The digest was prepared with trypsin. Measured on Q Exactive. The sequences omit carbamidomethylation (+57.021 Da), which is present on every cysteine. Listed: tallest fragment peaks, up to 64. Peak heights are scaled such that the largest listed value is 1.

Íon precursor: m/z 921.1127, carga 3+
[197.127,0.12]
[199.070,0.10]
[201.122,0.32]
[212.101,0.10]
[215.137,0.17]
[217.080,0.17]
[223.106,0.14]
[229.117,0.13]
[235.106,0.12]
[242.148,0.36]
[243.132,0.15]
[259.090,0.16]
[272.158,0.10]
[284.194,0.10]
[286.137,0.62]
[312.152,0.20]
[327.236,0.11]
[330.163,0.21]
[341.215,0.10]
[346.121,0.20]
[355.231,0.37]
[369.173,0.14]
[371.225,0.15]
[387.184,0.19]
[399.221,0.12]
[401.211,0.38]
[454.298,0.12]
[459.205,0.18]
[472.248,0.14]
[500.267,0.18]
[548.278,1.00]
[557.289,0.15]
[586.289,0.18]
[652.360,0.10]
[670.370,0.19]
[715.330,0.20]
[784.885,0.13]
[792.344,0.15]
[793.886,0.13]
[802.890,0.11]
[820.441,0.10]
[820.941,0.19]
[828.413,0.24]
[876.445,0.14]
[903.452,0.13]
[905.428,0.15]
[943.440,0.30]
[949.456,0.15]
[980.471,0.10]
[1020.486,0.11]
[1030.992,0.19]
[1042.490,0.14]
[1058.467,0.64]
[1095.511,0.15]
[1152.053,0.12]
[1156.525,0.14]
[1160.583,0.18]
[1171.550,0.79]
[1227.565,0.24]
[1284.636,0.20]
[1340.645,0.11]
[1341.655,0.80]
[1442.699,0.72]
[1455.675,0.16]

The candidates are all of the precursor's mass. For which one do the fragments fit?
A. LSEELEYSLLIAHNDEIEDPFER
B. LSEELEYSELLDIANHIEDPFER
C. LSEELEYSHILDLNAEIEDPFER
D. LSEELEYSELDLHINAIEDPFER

B, which is LSEELEYSELLDIANHIEDPFER. The b and y ion matches total 10 for A, 16 for B, 10 for C and 12 for D.

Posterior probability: 99%
Peak labels: 201.122: b2; 312.152: b3-H2O; 330.163: b3; 346.121: internal-SEE; 459.205: b4; 548.278: y4; 784.885: y13^2+; 792.344: y6; 905.428: y7; 949.456: y16^2+; 1030.992: y17^2+; 1042.490: y8; 1095.511: y18^2+; 1152.053: y19^2+; 1156.525: y9; 1227.565: y10; 1340.645: y11; 1455.675: y12